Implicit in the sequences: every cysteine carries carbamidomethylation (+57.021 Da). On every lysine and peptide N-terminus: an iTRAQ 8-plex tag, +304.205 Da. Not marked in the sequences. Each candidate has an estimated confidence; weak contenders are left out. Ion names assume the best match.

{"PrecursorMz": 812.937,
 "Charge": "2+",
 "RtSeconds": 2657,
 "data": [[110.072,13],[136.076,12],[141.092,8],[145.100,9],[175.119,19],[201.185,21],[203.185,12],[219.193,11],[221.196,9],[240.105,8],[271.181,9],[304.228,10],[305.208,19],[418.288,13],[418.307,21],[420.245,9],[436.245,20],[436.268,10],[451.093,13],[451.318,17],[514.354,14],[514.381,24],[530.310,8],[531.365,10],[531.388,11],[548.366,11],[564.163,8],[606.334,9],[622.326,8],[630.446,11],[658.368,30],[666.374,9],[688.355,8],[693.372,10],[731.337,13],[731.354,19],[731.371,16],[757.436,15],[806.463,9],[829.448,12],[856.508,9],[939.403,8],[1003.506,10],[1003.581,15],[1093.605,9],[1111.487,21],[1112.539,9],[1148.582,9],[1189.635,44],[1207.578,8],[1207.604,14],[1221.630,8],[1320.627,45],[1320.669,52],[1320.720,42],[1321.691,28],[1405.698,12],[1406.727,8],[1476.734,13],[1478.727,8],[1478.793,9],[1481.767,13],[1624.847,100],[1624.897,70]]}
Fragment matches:
m/z 175.119: y1
m/z 514.381: y4
m/z 1189.635: y10
m/z 436.245: b1
m/z 622.326: b2
m/z 1111.487: b7
m/z 271.181: y2-NH3
m/z 1624.847: p
m/z 305.208: tag ion
Sequences that fit:
1. MWSASEDLLLR: 90%
Modifications: only the fixed ones; Molecular formula: C65[13C]7H117N18[15N]O21S; Calculated mass: 1623.8597 Da; Cleavages seen: 4 of 10; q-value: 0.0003; Source protein: IQ motif containing GTPase activating protein 2 (IQGAP2, A0ABI7Z515); Residues whose order the peaks leave open: S3-D7

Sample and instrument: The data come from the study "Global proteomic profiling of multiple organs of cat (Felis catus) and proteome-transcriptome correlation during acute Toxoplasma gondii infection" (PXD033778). The biological material was derived from Felis catus. Experimental condition: time: 7 days post-infection. The enzyme used for digestion was trypsin. What were the spectra measured on? TripleTOF 5600.